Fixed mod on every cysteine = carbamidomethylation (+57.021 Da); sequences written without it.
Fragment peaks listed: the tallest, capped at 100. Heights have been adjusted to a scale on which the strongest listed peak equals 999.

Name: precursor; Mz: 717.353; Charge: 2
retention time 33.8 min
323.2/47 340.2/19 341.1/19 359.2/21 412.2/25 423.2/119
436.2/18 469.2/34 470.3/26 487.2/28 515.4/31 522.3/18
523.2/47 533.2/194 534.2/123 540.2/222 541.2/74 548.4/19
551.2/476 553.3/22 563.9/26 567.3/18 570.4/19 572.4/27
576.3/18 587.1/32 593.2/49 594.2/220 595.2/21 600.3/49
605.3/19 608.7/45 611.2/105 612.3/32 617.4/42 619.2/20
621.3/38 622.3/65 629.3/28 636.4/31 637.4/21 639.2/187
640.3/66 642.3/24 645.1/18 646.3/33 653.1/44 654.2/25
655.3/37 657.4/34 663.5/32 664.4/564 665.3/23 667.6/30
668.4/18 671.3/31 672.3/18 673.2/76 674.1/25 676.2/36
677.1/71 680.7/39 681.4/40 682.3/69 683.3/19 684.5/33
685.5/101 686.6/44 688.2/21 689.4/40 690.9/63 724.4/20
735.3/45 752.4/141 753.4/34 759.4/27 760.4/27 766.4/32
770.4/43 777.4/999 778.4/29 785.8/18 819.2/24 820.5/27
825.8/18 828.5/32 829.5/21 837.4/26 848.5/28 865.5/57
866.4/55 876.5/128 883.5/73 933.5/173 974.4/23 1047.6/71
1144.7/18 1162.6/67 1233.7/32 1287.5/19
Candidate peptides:
- EAAS(fo)NGVLIQM(ox)EK - very likely
Modified residues: formylation on S4 and oxidation on M11; Elemental formula: C59H100N16O23S; Calculated mass: 1432.6868 Da; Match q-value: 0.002; Measured neutral mass: 1432.691 Da; Order taken from the database: E1-A2, M11-K13
Ions assigned:
- 777.4: y(6)
- 664.4: y(5)
- 551.2: y(4)
- 540.2: b(6)-H2O
- 533.2: y(4)-H2O
- 639.2: b(7)-H2O
- 933.5: y(8)
- 752.4: b(8)-H2O
- 876.5: y(7)
- 423.2: y(3)
- 883.5: b(9)
- 1047.6: y(9)
- 1162.6: y(10)
- 865.5: b(9)-H2O
- 770.4: b(8)
- 657.4: b(7)
- 1233.7: y(11)
- 778.4: y(6)+i
- 629.3: a(7)
- 760.4: y(6)-NH3
- 759.4: y(6)-H2O
- 665.3: y(5)+i
- 359.2: a(4)

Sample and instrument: The study's record names Mus musculus and Rattus norvegicus. Sample conditions: material: brain membrane fraction; treatment: affinity purification with anti-NRX1-3; method: Orbitrap Elite, CID top10. The protein sample was treated with trypsin for digestion. Fragmentation was carried out by CID. Fragments were measured at unit resolution, so match them within 0.5 m/z.